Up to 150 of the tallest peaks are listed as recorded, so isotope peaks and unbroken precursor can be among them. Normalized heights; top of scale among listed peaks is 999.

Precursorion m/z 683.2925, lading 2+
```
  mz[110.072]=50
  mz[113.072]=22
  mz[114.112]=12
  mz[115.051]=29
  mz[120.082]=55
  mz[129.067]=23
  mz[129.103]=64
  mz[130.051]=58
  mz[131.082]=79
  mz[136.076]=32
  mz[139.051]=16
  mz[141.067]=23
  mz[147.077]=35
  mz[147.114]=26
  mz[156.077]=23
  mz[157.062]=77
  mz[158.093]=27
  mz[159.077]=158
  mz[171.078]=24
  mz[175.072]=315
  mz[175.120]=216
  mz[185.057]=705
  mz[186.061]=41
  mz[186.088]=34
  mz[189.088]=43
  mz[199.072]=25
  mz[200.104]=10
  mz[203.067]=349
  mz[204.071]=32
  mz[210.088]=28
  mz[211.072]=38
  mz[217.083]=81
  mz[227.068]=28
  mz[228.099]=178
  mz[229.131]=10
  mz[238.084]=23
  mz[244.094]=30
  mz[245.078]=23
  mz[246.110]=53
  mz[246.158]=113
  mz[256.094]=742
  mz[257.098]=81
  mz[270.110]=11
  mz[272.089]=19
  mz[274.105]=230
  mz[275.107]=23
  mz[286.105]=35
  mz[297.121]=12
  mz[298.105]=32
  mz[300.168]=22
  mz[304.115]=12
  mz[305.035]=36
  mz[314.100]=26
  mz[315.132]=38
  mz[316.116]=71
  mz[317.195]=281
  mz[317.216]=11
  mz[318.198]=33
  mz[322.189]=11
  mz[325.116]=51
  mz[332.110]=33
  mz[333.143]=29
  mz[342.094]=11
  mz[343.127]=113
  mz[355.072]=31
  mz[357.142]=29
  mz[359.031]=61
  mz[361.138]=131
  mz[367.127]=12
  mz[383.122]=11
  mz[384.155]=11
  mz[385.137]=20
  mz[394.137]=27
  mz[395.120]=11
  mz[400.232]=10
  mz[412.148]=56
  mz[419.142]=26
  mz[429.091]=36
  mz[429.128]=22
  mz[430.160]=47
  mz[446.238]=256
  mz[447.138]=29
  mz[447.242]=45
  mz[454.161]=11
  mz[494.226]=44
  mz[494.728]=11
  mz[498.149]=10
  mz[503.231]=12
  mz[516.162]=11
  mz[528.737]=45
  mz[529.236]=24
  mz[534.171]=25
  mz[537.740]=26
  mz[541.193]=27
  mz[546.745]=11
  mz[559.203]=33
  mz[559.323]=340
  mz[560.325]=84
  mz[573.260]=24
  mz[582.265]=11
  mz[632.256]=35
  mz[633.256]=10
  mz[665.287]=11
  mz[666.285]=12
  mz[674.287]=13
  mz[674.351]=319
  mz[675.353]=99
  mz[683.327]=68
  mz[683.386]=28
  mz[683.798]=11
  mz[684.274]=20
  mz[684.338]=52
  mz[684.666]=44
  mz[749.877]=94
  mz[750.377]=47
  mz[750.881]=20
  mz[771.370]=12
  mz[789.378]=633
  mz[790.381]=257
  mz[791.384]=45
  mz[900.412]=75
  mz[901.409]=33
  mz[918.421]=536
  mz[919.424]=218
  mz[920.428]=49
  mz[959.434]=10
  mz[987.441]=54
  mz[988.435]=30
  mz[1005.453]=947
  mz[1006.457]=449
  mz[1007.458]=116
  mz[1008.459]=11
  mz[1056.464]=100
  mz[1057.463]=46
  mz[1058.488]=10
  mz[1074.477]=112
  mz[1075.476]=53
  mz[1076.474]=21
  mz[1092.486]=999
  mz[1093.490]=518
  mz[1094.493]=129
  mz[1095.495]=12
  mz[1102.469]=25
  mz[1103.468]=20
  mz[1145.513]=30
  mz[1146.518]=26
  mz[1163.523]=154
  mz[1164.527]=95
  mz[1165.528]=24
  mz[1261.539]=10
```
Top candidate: DSASSEDDLEAAR [firm, 99%]
Elemental formula: C52H84N16O27
Calculated monoisotopic mass: 1364.5692 Da
Mass error: +0.9 ppm
Backbone bonds with an ion: 11 of 12
Organism: Homo sapiens
Order taken from the database: D1-S2
Fragment ions: 175.120 is y1 | 246.158 is y2 | 317.195 is y3 | 446.238 is y4 | 559.323 is y5 | 674.351 is y6 | 789.378 is y7 | 918.421 is y8 | 1005.453 is y9 | 503.231 is y9++ | 1092.486 is y10 | 546.745 is y10++ | 1163.523 is y11 | 582.265 is y11++ | 203.067 is b2 | 274.105 is b3 | 361.138 is b4 | 158.093 is y1-NH3 | 229.131 is y2-NH3 | 300.168 is y3-NH3 | 771.370 is y7-H2O | 900.412 is y8-H2O | 987.441 is y9-H2O | 494.226 is y9-H2O++ | 1074.477 is y10-H2O | 537.740 is y10-H2O++ | 1145.513 is y11-H2O | 573.260 is y11-H2O++ | 185.057 is b2-H2O | 256.094 is b3-H2O | 343.127 is b4-H2O | 430.160 is b5-H2O | 559.203 is b6-H2O | 175.072 is a2 | 246.110 is a3 | 333.143 is a4 | 674.287 is parent-H2O++ | 131.082 is internal SA-CO | 141.067 is internal SA-H2O | 159.077 is internal SA | 189.088 is internal SE-CO | 199.072 is internal SE-H2O | 217.083 is internal SE | 227.068 is internal ED-H2O | 245.078 is internal ED | 286.105 is internal SSE-H2O | 304.115 is internal SSE | 314.100 is internal SED-H2O | 332.110 is internal SED | 419.142 is internal SSED | 447.138 is internal SEDD | 186.061 is b2-H2O iso1 | 204.071 is b2 iso1 | 257.098 is b3-H2O iso1 | 275.107 is b3 iso1 | 318.198 is y3 iso1 | 447.242 is y4 iso1 | 494.728 is y9-H2O++ iso1 | 560.325 is y5 iso1 | 675.353 is y6 iso1 | 790.381 is y7 iso1 | 791.384 is y7 iso2 | 901.409 is y8-H2O iso1 | 919.424 is y8 iso1 | 920.428 is y8 iso2 | 1006.457 is y9 iso1 | 1007.458 is y9 iso2 | 1008.459 is y9 iso3 | 1075.476 is y10-H2O iso1 | 1076.474 is y10-H2O iso2 | 1093.490 is y10 iso1 | 1094.493 is y10 iso2 | 1095.495 is y10 iso3 | 1146.518 is y11-H2O iso1 | 1164.527 is y11 iso1 | 1165.528 is y11 iso2

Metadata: The specimen is from Homo sapiens. Recorded for this sample: material: kidney tissue; method: LC-MS/MS, Q Exactive HF. These are HCD spectra.